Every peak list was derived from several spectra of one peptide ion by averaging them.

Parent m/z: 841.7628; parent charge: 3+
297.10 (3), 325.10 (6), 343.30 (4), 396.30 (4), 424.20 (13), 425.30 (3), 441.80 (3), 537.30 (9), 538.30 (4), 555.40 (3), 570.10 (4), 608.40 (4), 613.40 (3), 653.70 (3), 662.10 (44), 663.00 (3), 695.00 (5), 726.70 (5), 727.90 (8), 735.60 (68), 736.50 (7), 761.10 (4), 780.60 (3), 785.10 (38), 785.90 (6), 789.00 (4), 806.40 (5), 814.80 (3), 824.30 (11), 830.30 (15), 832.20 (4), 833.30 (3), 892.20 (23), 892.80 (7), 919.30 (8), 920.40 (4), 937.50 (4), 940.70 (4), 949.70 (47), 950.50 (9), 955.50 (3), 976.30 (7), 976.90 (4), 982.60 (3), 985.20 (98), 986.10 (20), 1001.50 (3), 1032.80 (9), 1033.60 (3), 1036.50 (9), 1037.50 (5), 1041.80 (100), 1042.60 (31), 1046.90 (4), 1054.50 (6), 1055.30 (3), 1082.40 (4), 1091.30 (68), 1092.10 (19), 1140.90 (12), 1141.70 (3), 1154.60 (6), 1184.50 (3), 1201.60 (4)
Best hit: ENVVIADTLVFPSHQGGANHVYR
Certainty: high
Calculated mass: 2522.2666 Da; Intensity explained: 71%; Backbone bonds with an ion: 11 of 22; Order taken from the database: E1-N2, T8-L9, S13-H14, Q15-R23
Interpreted peaks: 1001.50 (y9+) | 613.40 (y11++) | 662.10 (y12++) | 735.60 (y13++) | 785.10 (y14++) | 892.20 (y16++) | 949.70 (y17++) | 985.20 (y18++) | 1041.80 (y19++) | 1091.30 (y20++) | 727.90 (y20+++) | 1140.90 (y21++) | 343.30 (b3+) | 555.40 (b5+) | 955.50 (b9+) | 1054.50 (b10+) | 1201.60 (b11+) | 1032.80 (y19-H2O++) | 424.20 (b4-H2O+) | 537.30 (b5-H2O+) | 608.40 (b6-H2O+) | 824.30 (b8-H2O+) | 937.50 (b9-H2O+) | 1036.50 (b10-H2O+) | 1055.30 (b10+ isotope)

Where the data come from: The sample analysed here came from Schizosaccharomyces pombe. The technique used to fragment the peptides was CID. The fragment scans are low resolution (about ±0.5 m/z).